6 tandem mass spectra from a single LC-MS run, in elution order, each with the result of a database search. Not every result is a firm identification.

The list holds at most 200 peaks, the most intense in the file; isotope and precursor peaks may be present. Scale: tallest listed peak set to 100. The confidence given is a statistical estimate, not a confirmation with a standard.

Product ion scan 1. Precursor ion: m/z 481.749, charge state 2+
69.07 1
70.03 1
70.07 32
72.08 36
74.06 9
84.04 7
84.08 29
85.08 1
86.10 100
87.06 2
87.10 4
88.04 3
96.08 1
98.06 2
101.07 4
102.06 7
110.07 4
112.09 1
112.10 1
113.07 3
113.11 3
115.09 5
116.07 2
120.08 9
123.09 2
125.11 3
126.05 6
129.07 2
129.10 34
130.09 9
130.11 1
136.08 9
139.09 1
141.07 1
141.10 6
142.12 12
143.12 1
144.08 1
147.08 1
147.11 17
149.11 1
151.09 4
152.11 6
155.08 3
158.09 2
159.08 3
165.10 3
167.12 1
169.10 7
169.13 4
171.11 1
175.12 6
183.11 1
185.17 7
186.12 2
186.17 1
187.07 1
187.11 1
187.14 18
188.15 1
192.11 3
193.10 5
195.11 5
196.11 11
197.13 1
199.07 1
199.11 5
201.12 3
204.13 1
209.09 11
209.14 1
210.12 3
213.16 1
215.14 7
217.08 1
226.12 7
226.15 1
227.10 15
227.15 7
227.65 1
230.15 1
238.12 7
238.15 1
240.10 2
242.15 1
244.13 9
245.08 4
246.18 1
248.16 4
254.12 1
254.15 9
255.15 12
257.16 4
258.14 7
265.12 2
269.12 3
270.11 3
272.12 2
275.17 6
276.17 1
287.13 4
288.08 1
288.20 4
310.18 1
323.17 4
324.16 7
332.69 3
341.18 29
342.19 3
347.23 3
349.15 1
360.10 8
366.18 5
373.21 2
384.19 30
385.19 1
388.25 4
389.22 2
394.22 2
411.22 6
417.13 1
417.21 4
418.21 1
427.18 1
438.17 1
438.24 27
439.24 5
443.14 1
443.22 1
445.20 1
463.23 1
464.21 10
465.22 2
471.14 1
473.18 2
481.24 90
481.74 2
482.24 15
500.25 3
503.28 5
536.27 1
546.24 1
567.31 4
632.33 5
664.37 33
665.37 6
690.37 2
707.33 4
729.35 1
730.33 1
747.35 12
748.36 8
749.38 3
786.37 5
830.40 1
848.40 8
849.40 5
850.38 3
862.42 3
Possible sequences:
1) LTDEDLQK at M+1	0.99
Explained intensity: 32%
Interpreted peaks: 86.10 (imm. L/I), 129.10 (y1-H2O+), 84.08 (imm. K-NH3), 187.14 (a2+), 147.11 (y1+), 747.35 (y6+), 74.06 (imm. T), 130.09 (y1-NH3+), 360.10 (int. DED), 848.40 (y7+), 748.36 (y6+ M+1), 102.06 (imm. E), 84.04 (imm. E-H2O), 215.14 (b2+), 258.14 (y2-NH3+), 275.17 (y2+), 503.28 (y4+), 632.33 (y5+), 101.07 (imm. Q), 257.16 (y2-H2O+), 87.10 (imm. L/I M+1), 388.25 (y3+), 88.04 (imm. D), 830.40 (y7-H2O+), 276.17 (y2+ M+1), 188.15 (a2+ M+1), 730.33 (y6-NH3+), 85.08 (imm. K-NH3 M+1), 197.13 (b2-H2O+), 130.11 (y1-H2O+ M+1)

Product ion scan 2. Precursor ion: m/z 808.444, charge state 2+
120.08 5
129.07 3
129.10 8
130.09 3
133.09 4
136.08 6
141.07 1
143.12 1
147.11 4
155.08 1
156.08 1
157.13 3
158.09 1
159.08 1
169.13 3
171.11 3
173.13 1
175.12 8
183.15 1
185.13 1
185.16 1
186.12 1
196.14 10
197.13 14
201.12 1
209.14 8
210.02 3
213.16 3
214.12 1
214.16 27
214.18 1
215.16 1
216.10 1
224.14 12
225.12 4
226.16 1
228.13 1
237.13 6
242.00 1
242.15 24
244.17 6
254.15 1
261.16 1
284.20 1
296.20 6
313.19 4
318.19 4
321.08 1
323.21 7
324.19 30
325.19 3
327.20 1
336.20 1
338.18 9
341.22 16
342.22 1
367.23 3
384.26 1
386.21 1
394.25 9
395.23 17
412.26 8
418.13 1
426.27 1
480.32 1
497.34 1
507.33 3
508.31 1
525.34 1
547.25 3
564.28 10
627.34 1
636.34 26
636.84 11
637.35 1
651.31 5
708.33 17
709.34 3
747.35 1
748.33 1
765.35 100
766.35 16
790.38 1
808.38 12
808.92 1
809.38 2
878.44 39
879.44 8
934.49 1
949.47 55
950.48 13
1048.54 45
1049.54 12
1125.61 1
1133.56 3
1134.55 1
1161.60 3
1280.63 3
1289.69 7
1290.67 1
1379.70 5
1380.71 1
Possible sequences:
1) VARQLVALGGSPEYR	0.99
Explained intensity: 66%
Interpreted peaks: 765.35 (y7+), 949.47 (y9+), 1048.54 (y10+), 878.44 (y8+), 214.16 (int. QL-CO), 636.34 (y12-H2O++), 242.15 (int. QL), 708.33 (y6+), 341.22 (int. QLV), 766.35 (y7+ M+1), 950.48 (y9+ M+1), 1049.54 (y10+ M+1), 636.84 (y12-H2O++ M+1), 564.28 (y4+), 338.18 (y2+), 175.12 (y1+), 412.26 (int. QLVA), 879.44 (y8+ M+1), 1289.69 (y12+), 136.08 (imm. Y), 651.31 (y5+), 547.25 (y4-NH3+), 213.16 (int. LV), 157.13 (int. AL-CO), 171.11 (b2+), 284.20 (int. LVA), 185.16 (int. LV-CO), 342.22 (int. QLV M+1), 215.16 (int. QL-CO M+1), 143.12 (a2+), 747.35 (y7-H2O+), 158.09 (y1-NH3+), 185.13 (int. AL), 637.35 (y12-H2O++ M+2), 748.33 (y7-NH3+), 228.13 (int. LGG)

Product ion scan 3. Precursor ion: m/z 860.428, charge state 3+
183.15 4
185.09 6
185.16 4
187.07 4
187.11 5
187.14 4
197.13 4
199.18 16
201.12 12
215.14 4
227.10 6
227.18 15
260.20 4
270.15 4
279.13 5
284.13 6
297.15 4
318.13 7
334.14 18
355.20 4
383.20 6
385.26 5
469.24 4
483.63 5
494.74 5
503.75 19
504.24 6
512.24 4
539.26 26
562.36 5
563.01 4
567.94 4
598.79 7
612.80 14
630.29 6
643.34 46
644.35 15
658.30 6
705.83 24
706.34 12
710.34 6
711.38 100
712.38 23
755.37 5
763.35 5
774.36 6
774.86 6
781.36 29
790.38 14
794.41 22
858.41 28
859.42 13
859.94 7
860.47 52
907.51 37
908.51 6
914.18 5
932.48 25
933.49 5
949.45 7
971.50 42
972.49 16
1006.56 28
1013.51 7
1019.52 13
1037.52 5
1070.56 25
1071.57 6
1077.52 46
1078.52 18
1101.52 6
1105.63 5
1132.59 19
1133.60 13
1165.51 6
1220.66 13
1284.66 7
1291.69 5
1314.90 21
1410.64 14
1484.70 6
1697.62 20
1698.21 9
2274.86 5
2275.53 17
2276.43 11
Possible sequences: no peptide assigned

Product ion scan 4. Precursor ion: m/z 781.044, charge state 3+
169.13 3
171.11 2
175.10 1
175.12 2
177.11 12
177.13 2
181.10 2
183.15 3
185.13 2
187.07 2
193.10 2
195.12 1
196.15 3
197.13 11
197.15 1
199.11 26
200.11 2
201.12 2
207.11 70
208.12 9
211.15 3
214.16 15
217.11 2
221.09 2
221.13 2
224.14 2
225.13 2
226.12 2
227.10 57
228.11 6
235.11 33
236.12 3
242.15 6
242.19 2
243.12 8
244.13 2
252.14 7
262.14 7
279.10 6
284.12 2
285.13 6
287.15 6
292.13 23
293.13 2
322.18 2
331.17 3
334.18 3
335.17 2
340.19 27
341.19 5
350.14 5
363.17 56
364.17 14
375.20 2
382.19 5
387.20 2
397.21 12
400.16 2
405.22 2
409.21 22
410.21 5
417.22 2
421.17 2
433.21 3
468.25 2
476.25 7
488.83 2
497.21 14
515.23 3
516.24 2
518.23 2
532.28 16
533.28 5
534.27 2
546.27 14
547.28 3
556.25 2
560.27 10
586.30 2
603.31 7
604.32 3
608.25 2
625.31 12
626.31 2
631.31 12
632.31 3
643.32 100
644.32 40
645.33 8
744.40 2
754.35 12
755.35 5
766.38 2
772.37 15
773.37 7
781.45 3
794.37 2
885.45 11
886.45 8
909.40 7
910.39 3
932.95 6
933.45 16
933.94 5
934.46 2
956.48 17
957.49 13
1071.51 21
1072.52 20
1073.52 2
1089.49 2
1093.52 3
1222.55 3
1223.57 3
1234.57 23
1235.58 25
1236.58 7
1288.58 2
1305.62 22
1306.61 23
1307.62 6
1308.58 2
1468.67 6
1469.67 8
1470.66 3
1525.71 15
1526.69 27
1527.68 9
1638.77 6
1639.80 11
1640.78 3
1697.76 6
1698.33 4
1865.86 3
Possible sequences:
1) AYQLPELGYAYDALEPHFDK at M+1	0.99
Explained intensity: 79%
Interpreted peaks: 643.32 (y5+), 207.11 (a2+), 227.10 (int. PE), 363.17 (b3+), 644.32 (y5+ M+1), 235.11 (b2+), 340.19 (int. LPE), 199.11 (int. PE-CO), 1235.58 (y10+ M+1), 292.13 (int. YQ), 1234.57 (y10+), 409.21 (y3+), 1305.62 (y11+), 1071.51 (y9+), 1072.52 (y9+ M+1), 956.48 (y8+), 933.45 (y16++ M+1), 214.16 (int. QL-CO), 1525.71 (y13+), 772.37 (y6+), 497.21 (int. PHFD), 546.27 (y4+), 364.17 (b3+ M+1), 957.49 (y8+ M+1), 631.31 (int. PELGYA), 625.31 (y5-H2O+), 754.35 (y6-H2O+), 397.21 (int. PELG), 885.45 (y7+), 560.27 (int. PELGY), 208.12 (a2+ M+1), 886.45 (y7+ M+1), 1469.67 (y12+ M+1), 645.33 (y5+ M+2), 1236.58 (y10+ M+2), 773.37 (y6+ M+1), 476.25 (b4+), 262.14 (y2+), 228.11 (int. PE M+1), 1468.67 (y12+), 242.15 (int. QL), 1638.77 (y14+), 932.95 (y16++), 285.13 (int. HF), 279.10 (int. YD), 933.94 (y16++ M+2), 350.14 (int. AYD), 755.35 (y6-H2O+ M+1), 382.19 (int. PHF), 410.21 (y3+ M+1), 341.19 (int. LPE M+1), 211.15 (int. LP), 547.28 (y4+ M+1), 183.15 (int. LP-CO), 334.18 (int. LGY), 632.31 (int. PELGYA M+1), 236.12 (b2+ M+1), 1470.66 (y12+ M+2), 335.17 (a3+), 322.18 (int. LPE-H2O), 244.13 (y2-H2O+), 193.10 (int. GY-CO), 421.17 (int. AYDA), 293.13 (int. YQ M+1), 1073.52 (y9+ M+2), 200.11 (int. PE-CO M+1), 468.25 (int. QLPE), 1288.58 (y11-NH3+), 626.31 (y5-NH3+), 185.13 (int. AL), 171.11 (int. LG), 400.16 (int. HFD), 187.07 (int. DA), 221.09 (int. GY)

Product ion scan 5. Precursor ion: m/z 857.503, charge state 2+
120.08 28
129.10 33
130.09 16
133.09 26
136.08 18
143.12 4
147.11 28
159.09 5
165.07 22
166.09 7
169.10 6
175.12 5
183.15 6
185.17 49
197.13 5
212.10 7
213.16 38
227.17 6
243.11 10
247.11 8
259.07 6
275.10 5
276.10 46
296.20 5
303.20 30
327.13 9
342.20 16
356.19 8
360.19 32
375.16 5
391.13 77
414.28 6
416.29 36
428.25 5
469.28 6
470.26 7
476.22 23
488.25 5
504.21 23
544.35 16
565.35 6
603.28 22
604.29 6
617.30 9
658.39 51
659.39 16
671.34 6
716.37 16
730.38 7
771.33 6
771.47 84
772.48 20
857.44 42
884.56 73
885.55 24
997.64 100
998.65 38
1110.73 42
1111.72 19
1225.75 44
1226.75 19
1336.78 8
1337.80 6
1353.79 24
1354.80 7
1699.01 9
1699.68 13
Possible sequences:
1) LVM(+15.99)QDILLLNQLGVK at M+1	0.99
Explained intensity: 75%
Interpreted peaks: 997.64 (y9+), 771.47 (y7+), 391.13 (int. M(+15.99)QD), 884.56 (y8+), 658.39 (y6+), 185.17 (a2+), 276.10 (int. M(+15.99)Q), 1225.75 (y11+), 1110.73 (y10+), 998.65 (y9+ M+1), 213.16 (b2+), 416.29 (y4+), 129.10 (y1-H2O+), 360.19 (b3+), 303.20 (y3+), 147.11 (y1+), 504.21 (int. M(+15.99)QDI), 603.28 (b5+), 772.48 (y7+ M+1), 1111.72 (y10+ M+1), 1226.75 (y11+ M+1), 544.35 (y5+), 130.09 (y1-NH3+), 342.20 (int. DIL), 659.39 (y6+ M+1), 716.37 (b6+), 243.11 (int. NQ), 1336.78 (y12-NH3+), 247.11 (int. VM(+15.99)), 356.19 (int. LNQ), 470.26 (int. QDIL), 469.28 (int. LLNQ), 604.29 (b5+ M+1), 227.17 (int. IL), 488.25 (b4+), 296.20 (b3-CH4SO+)

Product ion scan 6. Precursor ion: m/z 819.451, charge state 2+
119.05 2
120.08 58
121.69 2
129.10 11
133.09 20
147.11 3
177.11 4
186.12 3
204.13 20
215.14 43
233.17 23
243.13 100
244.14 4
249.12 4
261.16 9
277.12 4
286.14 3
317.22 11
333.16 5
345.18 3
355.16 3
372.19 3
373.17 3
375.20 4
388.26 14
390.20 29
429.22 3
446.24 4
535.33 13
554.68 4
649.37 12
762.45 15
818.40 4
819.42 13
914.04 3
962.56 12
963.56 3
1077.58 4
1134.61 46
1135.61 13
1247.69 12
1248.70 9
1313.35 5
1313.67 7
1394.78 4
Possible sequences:
1) LEFLGDSILNFAIGK at M+1	0.99
Explained intensity: 84%
Interpreted peaks: 243.13 (b2+), 120.08 (imm. F), 1134.61 (y11+), 215.14 (a2+), 390.20 (b3+), 233.17 (int. FL-CO), 204.13 (y2+), 762.45 (y7+), 388.26 (y4+), 535.33 (y5+), 649.37 (y6+), 962.56 (y9+), 1247.69 (y12+), 317.22 (y3+), 129.10 (y1-H2O+), 1248.70 (y12+ M+1), 261.16 (int. FL), 333.16 (int. NFA), 1077.58 (y10+), 249.12 (int. EF-CO), 277.12 (int. EF), 1394.78 (y13+), 244.14 (b2+ M+1), 446.24 (int. LNFA), 375.20 (int. LNF), 186.12 (y2-H2O+), 963.56 (y9+ M+1), 147.11 (y1+), 372.19 (b3-H2O+), 286.14 (int. LGD)

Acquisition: Adult equine tapeworms were maintained in vitro and their secretome was fractionated by size exclusion chromatography into extracellular vesicles (EVs) and EV-depleted excretory-secretory products (ESP). Proteomics profiled whole EVs, trypsin-shaved EV surface proteins and EV-depleted ESP to identify putative immune modulators, searched against a new de novo transcriptome. Culture supernatant (DMEM, 39 °C, 5 h) centrifuged, filtered, concentrated, SEC-purified into EVs and EV-depleted ESP; EV surface shaved with trypsin (gel-free); EVs/ESP run on 1D SDS-PAGE, gel slices in-gel digested; nanoLC-MS/MS on Q Exactive HF. Conditions of this sample: organism: Anoplocephala perfoliata; material: excretory-secretory products (culture supernatant of adult worms); medium: supplemented DMEM; time: 5 h in vitro maintenance. Proteins were cut into peptides with trypsin. Measured on Q Exactive HF.